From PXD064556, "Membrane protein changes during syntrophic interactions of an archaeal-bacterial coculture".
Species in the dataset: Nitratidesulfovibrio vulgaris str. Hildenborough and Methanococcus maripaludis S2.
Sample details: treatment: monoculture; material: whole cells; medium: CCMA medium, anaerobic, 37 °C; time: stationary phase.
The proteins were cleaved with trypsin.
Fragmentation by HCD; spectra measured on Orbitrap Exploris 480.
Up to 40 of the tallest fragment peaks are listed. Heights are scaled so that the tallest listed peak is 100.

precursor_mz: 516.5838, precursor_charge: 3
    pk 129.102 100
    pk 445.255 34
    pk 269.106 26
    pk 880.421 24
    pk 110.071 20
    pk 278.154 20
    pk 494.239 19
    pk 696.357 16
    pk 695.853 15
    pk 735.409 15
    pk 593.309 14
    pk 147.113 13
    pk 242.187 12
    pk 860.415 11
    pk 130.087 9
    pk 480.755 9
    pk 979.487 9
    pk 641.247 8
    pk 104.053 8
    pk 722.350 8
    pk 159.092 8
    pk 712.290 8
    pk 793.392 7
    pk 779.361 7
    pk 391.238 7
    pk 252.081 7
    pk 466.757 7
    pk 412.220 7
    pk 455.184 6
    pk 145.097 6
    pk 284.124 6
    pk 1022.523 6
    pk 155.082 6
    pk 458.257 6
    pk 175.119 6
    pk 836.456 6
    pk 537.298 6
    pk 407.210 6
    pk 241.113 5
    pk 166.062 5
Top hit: MHWADATSEKIMK (0.99)
Modifications: none
Intensity explained: 51%
Backbone bonds with an ion: 9 of 12
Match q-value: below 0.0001
Protein: Lysine--tRNA ligase (lysS, P0CW67)
Organism: Methanococcus maripaludis
Observed mass: 1546.730 Da
Peak annotations:
104.053,immonium M
110.071,immonium H
129.102,y1-18
130.087,y1-17
147.113,y1
159.092,immonium W
241.113,a2
269.106,b2
278.154,y2
391.238,y3
455.184,b3
641.247,b5
712.290,b6
735.409,y6
836.456,y7
1022.523,y9
Probable co-eluting peptide: IGQGAKPGIGGHLPGEKVSAEVSMTR (5+, m/z 516.08): y1 175.119, y3 407.210, y4 494.239, y5 593.309, y6 722.350, y7 793.392, y8 880.421, y9 979.487